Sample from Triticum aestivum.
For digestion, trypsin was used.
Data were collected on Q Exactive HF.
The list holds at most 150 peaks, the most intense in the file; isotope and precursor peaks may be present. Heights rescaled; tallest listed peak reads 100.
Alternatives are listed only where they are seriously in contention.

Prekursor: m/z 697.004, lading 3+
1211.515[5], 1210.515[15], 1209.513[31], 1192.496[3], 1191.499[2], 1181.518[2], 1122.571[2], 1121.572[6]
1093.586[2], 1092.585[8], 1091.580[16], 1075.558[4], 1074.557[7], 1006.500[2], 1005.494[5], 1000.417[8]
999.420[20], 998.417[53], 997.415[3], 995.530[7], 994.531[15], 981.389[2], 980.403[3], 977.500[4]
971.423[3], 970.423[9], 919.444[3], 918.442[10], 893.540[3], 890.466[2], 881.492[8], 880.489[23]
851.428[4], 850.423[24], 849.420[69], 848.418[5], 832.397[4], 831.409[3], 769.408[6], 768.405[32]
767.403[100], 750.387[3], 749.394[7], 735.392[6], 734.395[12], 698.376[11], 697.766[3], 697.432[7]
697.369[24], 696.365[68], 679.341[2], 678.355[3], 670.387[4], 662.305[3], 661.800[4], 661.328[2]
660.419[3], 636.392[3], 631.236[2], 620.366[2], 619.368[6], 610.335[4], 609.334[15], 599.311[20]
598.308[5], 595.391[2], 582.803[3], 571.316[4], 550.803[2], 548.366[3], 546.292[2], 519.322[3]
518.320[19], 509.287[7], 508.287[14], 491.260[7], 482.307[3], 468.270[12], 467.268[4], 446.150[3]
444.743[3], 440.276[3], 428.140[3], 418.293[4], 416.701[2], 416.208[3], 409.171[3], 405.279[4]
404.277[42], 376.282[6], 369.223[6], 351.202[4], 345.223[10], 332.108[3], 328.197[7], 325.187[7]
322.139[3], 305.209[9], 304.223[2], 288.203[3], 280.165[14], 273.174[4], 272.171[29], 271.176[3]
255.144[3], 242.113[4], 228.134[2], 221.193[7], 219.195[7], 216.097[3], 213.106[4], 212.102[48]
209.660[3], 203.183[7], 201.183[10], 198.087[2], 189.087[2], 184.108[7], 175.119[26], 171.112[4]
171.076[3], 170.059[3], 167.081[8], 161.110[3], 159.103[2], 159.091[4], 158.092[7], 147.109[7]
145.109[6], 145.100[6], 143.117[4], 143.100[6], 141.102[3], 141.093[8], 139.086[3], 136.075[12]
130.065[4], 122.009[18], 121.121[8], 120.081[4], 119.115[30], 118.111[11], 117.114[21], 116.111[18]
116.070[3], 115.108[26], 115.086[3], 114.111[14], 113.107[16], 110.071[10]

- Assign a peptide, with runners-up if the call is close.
  * [iTRAQ8plex]-VNTDDC[Methylthio]PNIASTYGIR (confidence 99%)

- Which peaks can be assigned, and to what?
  {"113.107": "reporter", "114.111": "reporter", "115.108": "reporter", "116.111": "reporter", "117.114": "reporter", "118.111": "reporter", "119.115": "reporter", "121.121": "reporter", "136.075": "Y immonium", "143.117": "GI-28 internal", "158.092": "y1-17", "171.076": "ST-18 internal", "171.112": "GI internal", "175.119": "y1", "184.108": "PN-28 internal", "189.087": "ST internal", "198.087": "NT-18 internal", "212.102": "PN internal", "213.106": "PN internal+i", "216.097": "NT internal", "228.134": "NI internal", "271.176": "y2-17", "288.203": "y2", "305.209": "intact tag", "322.139": "TYG internal", "325.187": "PNI internal", "328.197": "y3-17", "332.108": "TDD internal", "345.223": "y3", "376.282": "a1", "404.277": "b1", "405.279": "b1+i", "409.171": "STYG internal", "446.150": "NTDD internal", "491.260": "y4-17", "508.287": "y4", "509.287": "y4+i", "518.320": "b2", "519.322": "b2+i", "546.292": "y10^2", "609.334": "y5", "610.335": "y5+i", "619.368": "b3", "620.366": "b3+i", "678.355": "y6-18", "679.341": "y6-17", "734.395": "b4", "735.392": "b4+i", "749.394": "y7-18", "767.403": "y7", "768.405": "y7+i", "769.408": "y7+2i", "831.409": "b5-18", "832.397": "b5-17", "849.420": "b5", "850.423": "b5+i", "851.428": "b5+2i", "880.489": "y8", "881.492": "y8+i", "970.423": "a6", "971.423": "a6+i", "977.500": "y9-17", "980.403": "b6-18", "981.389": "b6-17", "994.531": "y9", "995.530": "y9+i", "998.417": "b6", "999.420": "b6+i", "1000.417": "b6+2i", "1074.557": "y10-17", "1075.558": "y10-17+i", "1091.580": "y10", "1092.585": "y10+i", "1093.586": "y10+2i", "1181.518": "a8", "1191.499": "b8-18", "1192.496": "b8-17", "1209.513": "b8", "1210.515": "b8+i", "1211.515": "b8+2i"}

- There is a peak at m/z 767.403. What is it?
  m/z 767.403 is labelled y7, which refers to the last 7 residues (ASTYGIR), charge 1+.

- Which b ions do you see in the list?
  b1, b2, b3, b4, b5, b6 and b8.

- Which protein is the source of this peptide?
  Thioredoxin M-type, chloroplastic (Q9ZP21), residues 124 to 139 (not unique: other genes encoding it, 2).